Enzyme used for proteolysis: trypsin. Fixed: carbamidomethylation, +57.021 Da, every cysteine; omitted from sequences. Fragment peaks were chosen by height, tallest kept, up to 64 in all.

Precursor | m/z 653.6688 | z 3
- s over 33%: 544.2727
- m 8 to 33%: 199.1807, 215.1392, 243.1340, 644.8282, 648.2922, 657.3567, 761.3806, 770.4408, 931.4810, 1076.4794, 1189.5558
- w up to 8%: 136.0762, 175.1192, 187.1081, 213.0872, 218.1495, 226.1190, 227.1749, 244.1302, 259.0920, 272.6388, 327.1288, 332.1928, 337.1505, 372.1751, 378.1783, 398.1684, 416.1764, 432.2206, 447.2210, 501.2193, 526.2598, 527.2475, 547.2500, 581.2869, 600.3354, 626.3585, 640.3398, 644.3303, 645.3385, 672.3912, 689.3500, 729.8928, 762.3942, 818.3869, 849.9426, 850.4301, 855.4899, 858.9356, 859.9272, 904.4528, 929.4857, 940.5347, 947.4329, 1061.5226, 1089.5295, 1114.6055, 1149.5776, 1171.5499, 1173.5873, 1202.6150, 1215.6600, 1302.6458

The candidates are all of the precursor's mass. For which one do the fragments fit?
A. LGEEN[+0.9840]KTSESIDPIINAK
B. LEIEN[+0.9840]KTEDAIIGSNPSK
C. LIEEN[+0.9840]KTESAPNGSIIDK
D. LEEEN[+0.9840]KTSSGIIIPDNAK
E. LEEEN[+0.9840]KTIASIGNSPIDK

Candidate D, LEEEN[+0.9840]KTSSGIIIPDNAK.

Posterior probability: 0.99
Peak annotations:
218.1495,y2
332.1928,y3
447.2210,y4
544.2727,y5
272.6388,y5²⁺
657.3567,y6
770.4408,y7
940.5347,y9
1114.6055,y11
1215.6600,y12
729.8928,y14²⁺
858.9356,y16²⁺
243.1340,b2
372.1751,b3
501.2193,b4
1076.4794,b10
1189.5558,b11
1302.6458,b12
526.2598,y5-H2O
527.2475,y5-NH3
849.9426,y16-H2O²⁺
850.4301,y16-NH3²⁺
1171.5499,b11-H2O
215.1392,a2
199.1807,int II-CO
213.0872,int PD
227.1749,int II
244.1302,int N[+0.9840]K
259.0920,int EE
327.1288,int PDN
398.1684,int PDNA